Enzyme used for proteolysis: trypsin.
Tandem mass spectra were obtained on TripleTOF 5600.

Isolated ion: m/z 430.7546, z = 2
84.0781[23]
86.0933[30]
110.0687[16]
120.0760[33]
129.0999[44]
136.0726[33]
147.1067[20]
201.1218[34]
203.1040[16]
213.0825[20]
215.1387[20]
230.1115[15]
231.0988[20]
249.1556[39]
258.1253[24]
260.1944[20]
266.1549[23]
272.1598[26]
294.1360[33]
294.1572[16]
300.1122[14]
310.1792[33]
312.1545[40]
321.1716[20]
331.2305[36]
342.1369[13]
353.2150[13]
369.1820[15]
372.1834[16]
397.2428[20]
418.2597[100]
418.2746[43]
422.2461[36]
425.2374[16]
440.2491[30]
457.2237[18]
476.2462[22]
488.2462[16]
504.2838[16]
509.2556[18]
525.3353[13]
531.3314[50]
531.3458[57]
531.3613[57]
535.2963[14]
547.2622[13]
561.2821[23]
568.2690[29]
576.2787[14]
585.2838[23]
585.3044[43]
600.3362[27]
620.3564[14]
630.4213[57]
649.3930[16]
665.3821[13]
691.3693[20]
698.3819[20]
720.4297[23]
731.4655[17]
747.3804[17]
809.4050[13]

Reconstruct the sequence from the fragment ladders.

The neutral mass calculated from the precursor m/z 430.7546 and charge 2+ is 859.495 Da.

y series, read from the C-terminus, starting from water plus a proton (19.018):
y2 260.1944: +241.1766 = perhaps K + L/I (order unknown)
y3 331.2305: +71.0361 = A
y4 418.2597: +87.0292 = S
y5 531.3458: +113.0861 = L/I
y6 630.4213: +99.0755 = V
y7 731.4655: +101.0442 = T
Subtract the last y ion from the whole peptide (MH+): 129.04 = E

Result: ETVLSA[gap 241.1766], incomplete where a mass is shown. Mass does not tell L from I, so L stands for either.

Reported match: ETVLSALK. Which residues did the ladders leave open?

Gap 241.1766 -> LK (241.179)
The whole peptide comes to 859.501 Da, against 859.495 measured.

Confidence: 0.99
Interpreted peaks: imm(L/I) (86.0933) | y(1)-H2O (129.0999) | y(4)-NH3++ (201.1218) | a(2) (203.1040) | b(2)-H2O (213.0825) | b(2) (231.0988) | y(2) (260.1944) | int LSA (272.1598) | b(3)-H2O (312.1545) | y(3) (331.2305) | y(4) (418.2597) | precursor-NH3++ (422.2461) | b(4)-H2O (425.2374) | y(5) (531.3458) | y(6) (630.4213) | y(7) (731.4655)